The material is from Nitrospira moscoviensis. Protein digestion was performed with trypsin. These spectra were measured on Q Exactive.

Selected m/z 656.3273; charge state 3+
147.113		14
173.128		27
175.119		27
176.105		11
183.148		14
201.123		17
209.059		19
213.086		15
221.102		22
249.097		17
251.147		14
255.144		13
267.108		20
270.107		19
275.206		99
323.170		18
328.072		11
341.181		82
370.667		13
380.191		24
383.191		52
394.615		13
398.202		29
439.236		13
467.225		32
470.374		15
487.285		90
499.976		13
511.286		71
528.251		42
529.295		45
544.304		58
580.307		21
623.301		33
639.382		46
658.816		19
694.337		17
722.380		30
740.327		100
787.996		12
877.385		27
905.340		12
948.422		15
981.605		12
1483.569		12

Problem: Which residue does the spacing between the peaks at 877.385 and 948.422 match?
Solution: The gap equals 71.037 and corresponds to alanine (A), which has a residue mass of 71.037.

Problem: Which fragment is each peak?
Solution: {"175.119": "y(1)+ +R", "528.251": "y(4)+ +SHE", "740.327": "y(6)+ +PD", "370.667": "y(6)++", "877.385": "y(7)+ +H", "948.422": "y(8)+ +A", "623.301": "y(11)++ +PLS", "658.816": "y(12)++ +A", "694.337": "y(13)++ +A", "201.123": "b(2)+ +SL", "467.225": "b(4)+ +EH", "580.307": "b(5)+ +I", "722.380": "b(7)+ +AA", "173.128": "a(2)+", "380.191": "LEH internal"}

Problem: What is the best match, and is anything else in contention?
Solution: SLEHIAAPLSAHPDSHER
Match probability: 99%
Competing matches: none

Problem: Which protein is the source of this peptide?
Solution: Major facilitator superfamily MFS_1 (NITMOv2_1988, A0A0K2GBT7), residues 466 to 483.

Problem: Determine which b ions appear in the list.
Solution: b2, b4, b5 and b7.

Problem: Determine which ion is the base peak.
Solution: The peak at m/z 740.327 is the ion y(6)+, which here means the last 6 residues (PDSHER), charge 1+.